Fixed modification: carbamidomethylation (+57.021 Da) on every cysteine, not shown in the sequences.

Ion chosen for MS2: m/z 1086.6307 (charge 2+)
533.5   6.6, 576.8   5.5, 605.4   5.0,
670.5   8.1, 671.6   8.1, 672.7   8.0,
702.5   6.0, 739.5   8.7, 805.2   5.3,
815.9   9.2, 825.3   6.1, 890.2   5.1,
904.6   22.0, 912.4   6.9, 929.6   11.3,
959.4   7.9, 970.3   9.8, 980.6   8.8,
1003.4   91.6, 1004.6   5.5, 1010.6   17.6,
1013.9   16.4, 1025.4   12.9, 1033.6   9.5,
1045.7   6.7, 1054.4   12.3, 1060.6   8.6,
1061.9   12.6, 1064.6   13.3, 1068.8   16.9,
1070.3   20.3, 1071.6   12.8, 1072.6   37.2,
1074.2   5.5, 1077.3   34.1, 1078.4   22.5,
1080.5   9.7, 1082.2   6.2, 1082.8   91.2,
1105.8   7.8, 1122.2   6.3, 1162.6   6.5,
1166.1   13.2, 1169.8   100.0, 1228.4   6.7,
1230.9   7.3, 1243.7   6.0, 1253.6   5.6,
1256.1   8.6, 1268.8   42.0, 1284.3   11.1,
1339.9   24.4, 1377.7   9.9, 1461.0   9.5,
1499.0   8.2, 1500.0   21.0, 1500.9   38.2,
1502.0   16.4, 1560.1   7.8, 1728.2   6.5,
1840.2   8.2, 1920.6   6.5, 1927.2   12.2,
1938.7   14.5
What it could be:
* DALLSLGYAVSPVVLDLLVSK [0.70]
* DALLSLGFSVSPVVLDLLVSK [0.20]
Peak assignments for the first candidate:
y10 1082.8
y11 +S 1169.8
y12 +V 1268.8
y13 +A 1339.9
y15 +GY 1560.1
b7 670.5
b9 +YA 904.6
b10 +V 1003.4
b15 1499.0
b18 +DLL 1840.2
b11-H2O 1072.6
precursor-H2O++ 1077.3
b10 iso1 1004.6

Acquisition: Experimental condition: organism: Glycine max (soybean). Peptides were generated by digestion with trypsin. Instrument: LTQ Orbitrap. MS2 resolution: low (0.5 m/z tolerance).